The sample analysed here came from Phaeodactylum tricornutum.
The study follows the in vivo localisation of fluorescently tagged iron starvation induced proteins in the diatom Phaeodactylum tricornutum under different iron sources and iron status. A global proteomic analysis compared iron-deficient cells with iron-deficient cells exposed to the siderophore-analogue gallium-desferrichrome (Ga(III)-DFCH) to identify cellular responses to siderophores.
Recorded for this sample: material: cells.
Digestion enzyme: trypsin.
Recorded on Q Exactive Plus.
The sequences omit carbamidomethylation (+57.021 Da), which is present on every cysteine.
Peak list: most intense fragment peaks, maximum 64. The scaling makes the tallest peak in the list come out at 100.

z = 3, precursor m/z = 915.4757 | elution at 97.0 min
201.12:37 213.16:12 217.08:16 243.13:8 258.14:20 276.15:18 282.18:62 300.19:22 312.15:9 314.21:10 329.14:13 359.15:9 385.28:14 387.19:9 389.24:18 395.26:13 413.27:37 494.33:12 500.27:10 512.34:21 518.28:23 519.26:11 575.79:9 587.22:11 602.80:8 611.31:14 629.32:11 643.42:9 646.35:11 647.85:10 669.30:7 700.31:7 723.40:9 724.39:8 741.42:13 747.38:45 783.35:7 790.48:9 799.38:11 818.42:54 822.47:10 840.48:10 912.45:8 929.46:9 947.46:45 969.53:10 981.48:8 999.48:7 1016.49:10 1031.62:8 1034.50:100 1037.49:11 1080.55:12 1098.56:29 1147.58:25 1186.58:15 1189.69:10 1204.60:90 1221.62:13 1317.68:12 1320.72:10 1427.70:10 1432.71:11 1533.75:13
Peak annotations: 276.15: y2, 389.24: y3, 518.28: y4, 747.38: y6, 818.42: y7, 947.46: y8, 1034.50: y9, 1147.58: y10, 1204.60: y11, 602.80: y11++, 1317.68: y12, 1432.71: y13, 1533.75: y14, 201.12: b2, 300.19: b3, 413.27: b4, 512.34: b5, 741.42: b7, 840.48: b8, 969.53: b9, 1098.56: b10, 258.14: y2-H2O, 500.27: y4-H2O, 929.46: y8-H2O, 1016.49: y9-H2O, 1186.58: y11-H2O, 282.18: b3-H2O, 395.26: b4-H2O, 494.33: b5-H2O, 723.40: b7-H2O, 822.47: b8-H2O, 1080.55: b10-H2O, 385.28: a4, 213.16: VL internal, 217.08: TD internal, 243.13: EL internal, 314.21: TVL internal, 329.14: VND internal, 359.15: TQE internal, 387.19: TDIG internal
Interpretation: VTVLVNDVEELTDIGLSEATQELEK
Estimated probability: 99%
Runners-up: none in contention
Modifications: none; Formula: C118H198N28O46; Precursor mass error: +1.4 ppm; Explained intensity: 80%; Backbone bonds with an ion: 20 of 24; Organism: Phaeodactylum tricornutum; Neutral mass: 2743.405 Da